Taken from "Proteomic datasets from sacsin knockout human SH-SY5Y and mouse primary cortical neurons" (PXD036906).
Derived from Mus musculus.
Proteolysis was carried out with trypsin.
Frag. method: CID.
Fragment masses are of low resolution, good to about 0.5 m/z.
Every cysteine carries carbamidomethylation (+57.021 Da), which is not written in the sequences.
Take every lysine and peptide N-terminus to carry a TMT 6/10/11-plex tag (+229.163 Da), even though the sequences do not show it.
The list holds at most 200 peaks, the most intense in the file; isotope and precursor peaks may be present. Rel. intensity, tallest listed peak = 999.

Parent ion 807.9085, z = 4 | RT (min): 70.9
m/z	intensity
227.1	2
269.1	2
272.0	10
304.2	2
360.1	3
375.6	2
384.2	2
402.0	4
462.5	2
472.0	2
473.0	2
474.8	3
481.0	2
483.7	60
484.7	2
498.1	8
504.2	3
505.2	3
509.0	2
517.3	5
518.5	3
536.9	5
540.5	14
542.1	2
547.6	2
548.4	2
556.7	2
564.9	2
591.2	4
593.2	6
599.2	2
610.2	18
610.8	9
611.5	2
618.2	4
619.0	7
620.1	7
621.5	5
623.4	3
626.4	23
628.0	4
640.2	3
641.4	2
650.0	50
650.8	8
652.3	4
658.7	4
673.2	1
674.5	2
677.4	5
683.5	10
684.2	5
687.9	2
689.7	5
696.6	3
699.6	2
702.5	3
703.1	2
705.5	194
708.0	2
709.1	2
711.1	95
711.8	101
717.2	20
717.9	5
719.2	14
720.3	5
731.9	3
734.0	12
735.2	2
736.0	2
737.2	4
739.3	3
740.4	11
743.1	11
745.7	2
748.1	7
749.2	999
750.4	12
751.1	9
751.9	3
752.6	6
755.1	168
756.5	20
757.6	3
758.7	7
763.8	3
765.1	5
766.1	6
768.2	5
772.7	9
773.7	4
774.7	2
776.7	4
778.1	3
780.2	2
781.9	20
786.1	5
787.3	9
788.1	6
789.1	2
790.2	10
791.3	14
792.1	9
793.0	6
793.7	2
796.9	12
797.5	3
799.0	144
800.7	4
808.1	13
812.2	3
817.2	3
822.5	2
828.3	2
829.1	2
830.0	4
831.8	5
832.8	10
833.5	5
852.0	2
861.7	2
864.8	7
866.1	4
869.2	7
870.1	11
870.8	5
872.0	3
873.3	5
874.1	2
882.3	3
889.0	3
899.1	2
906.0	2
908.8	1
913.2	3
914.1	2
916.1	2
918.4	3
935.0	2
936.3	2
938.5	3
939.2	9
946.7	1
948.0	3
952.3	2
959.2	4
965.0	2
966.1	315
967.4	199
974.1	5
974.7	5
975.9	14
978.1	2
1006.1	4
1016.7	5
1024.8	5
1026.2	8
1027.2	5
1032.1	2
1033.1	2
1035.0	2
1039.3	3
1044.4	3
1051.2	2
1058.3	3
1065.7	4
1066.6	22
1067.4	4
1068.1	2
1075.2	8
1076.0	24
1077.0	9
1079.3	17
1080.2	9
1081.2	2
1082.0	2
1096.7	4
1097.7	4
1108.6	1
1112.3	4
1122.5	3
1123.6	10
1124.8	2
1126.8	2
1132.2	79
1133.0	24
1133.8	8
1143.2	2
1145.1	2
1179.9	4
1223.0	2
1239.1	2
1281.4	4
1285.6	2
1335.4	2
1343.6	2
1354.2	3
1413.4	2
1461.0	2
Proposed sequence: DESGFPKPPSYNVATTLPSYDEAER - 90%
PTMs: only the fixed ones
Calculated monoisotopic mass: 3227.6028 Da
Matched intensity: 16%
Bond coverage: 3 of 24
Protein's organism: Mus musculus
Observed mass: 3227.605 Da
Peak labels: y6 = 781.9; y8 = 966.1; y8++ = 483.7; b16++ = 1076.0; b17++ = 1132.2; y13-H2O++ = 717.2; b16-H2O++ = 1066.6